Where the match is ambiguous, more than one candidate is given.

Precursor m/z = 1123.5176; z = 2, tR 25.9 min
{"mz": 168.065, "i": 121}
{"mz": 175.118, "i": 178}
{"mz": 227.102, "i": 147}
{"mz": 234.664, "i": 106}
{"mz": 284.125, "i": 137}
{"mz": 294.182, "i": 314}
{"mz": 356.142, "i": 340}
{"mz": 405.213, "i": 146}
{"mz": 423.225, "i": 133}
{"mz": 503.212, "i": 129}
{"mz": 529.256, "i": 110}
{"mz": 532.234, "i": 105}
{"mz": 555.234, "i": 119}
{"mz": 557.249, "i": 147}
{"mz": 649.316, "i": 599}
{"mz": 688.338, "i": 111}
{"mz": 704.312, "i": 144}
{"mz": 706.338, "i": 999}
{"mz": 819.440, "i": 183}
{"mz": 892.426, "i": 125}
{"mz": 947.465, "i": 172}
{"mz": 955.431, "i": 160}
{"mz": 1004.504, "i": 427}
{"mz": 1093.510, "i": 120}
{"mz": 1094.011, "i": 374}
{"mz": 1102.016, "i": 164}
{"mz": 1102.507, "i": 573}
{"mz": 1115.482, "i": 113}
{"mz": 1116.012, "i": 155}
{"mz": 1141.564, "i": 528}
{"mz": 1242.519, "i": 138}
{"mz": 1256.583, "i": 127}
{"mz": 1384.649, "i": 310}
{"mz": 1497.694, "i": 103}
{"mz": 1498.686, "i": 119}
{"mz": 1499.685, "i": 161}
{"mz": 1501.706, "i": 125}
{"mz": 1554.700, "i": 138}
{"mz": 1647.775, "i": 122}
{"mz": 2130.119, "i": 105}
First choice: [Carbamyl]-ASFNHFDKDHGGALGPEEFK
Certainty: near certain
Lower-ranked matches: none close
PTMs: carbamylation on the N-terminus | Calculated monoisotopic mass: 2245.0188 Da | Error: +0.8 ppm | Cleavages seen: 11 of 19 | From protein: Alpha-actinin-4 (ACTN4, O43707) | Position in protein: 772-791 | Protein's organism: Homo sapiens | Neutral mass: 2245.021 Da | Residues whose order the peaks leave open: A1-N4, H5-F6, D7-K8, G12-A13, P16-E17, F19-K20
Peaks accounted for: {"y6": 706.338, "y5": 649.316, "y11": 1141.564, "y10": 1004.504, "internal PEE": 356.142, "y2": 294.182, "y7": 819.440, "y9": 947.465, "y14": 1499.685, "internal PE": 227.102, "y3-H2O": 405.213, "b10": 1242.519, "internal GPE": 284.125, "y3": 423.225, "internal PEEF": 503.212, "y12": 1256.583, "y16^2": 892.426, "y6-H2O": 688.338}

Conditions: Sample organism: Homo sapiens. Sample conditions: material: lung tissue; clinical group: adjacent non-tumor lung; method: label-free LC-MS/MS, Q Exactive, basic reversed-phase fractionation; fraction: bRPLC fraction 12. Proteolysis was carried out with trypsin. Fragmentation was carried out by HCD.